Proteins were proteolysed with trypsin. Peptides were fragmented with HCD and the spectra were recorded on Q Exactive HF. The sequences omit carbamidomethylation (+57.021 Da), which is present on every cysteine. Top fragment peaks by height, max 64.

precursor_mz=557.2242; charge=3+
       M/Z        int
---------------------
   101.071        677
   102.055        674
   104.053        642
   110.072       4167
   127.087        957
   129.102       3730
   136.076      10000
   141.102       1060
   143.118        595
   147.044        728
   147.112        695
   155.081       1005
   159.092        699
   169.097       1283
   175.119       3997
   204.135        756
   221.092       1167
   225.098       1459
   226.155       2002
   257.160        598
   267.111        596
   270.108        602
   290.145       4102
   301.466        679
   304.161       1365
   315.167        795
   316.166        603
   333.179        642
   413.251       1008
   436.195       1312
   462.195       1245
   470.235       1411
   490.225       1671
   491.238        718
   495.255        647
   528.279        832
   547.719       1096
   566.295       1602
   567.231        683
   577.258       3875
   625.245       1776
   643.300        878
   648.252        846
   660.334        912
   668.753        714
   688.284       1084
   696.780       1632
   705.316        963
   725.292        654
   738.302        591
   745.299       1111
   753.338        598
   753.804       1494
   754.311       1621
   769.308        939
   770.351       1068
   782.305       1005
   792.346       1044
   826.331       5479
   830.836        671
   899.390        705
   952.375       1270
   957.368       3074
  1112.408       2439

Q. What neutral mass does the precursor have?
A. 1668.651 Da, the result of (m/z minus 1.00728) times 3.

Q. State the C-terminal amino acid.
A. Arginine, R.

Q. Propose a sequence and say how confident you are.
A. YGLSHCCSQSGEER (prob. 0.90)

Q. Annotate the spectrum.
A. 101.071 -> imm Q, 102.055 -> imm E, 110.072 -> imm H, 136.076 -> imm Y, 175.119 -> y1, 221.092 -> b2, 225.098 -> int. SH, 304.161 -> y2, 316.166 -> b3-H2O, 490.225 -> y4, 577.258 -> y5, 668.753 -> y11^2, 688.284 -> y6-NH3, 705.316 -> y6, 725.292 -> y12^2, 745.299 -> y13-NH3^2, 753.804 -> y13^2, 754.311 -> y13^2 M+1, 792.346 -> y7, 952.375 -> y8, 1112.408 -> y9
Looks chimeric with: KGAGVDDQENWHEGK (3+, m/z 557.26): 147.112 -> y1, 204.135 -> y2, 257.160 -> b3, 333.179 -> y3, 413.251 -> b5, 470.235 -> y4, 528.279 -> b6, 643.300 -> b7